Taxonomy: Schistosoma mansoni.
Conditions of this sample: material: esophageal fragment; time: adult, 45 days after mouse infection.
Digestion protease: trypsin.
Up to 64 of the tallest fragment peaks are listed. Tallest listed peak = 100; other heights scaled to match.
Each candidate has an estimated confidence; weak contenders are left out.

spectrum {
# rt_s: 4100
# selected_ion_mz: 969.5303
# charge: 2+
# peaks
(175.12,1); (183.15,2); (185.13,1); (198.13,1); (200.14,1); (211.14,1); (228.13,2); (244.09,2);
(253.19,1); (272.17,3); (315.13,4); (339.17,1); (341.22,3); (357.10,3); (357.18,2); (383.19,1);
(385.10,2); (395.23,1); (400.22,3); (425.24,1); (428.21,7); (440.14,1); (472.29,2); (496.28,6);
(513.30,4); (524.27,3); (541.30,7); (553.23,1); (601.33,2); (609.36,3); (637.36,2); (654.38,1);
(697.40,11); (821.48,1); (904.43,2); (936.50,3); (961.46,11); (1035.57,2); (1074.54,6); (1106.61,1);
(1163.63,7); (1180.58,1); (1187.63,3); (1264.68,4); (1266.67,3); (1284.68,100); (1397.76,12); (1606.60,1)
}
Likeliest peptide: IAENLLPILGSSEESIPR
Match probability: 0.99
Monoisotopic mass: 1937.0470 Da
Precursor error: -0.5 ppm
Bonds covered: 12 of 17
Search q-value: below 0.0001
Protein: NADH-ubiquinone oxidoreductase 75 kDa subunit, mitochondrial (A0A3Q0KEP5)
Species: Schistosoma mansoni
Peak identities: {"y1": 175.12, "internal-LP-CO": 183.15, "b2": 185.13, "internal-NL-CO": 200.14, "internal-LP": 211.14, "internal-NL": 228.13, "internal-EN": 244.09, "y2": 272.17, "internal-AEN": 315.13, "internal-ENL-H2O": 339.17, "internal-NLL": 341.22, "internal-ENL": 357.18, "a4": 400.22, "b4": 428.21, "y4": 472.29, "a5": 513.30, "b5-NH3": 524.27, "b5": 541.30, "y5": 601.33, "b6-NH3": 637.36, "b6": 654.38, "y8": 904.43, "y9": 961.46, "y10": 1074.54, "y11": 1187.63, "y12-H2O": 1266.67, "y12": 1284.68, "y13": 1397.76}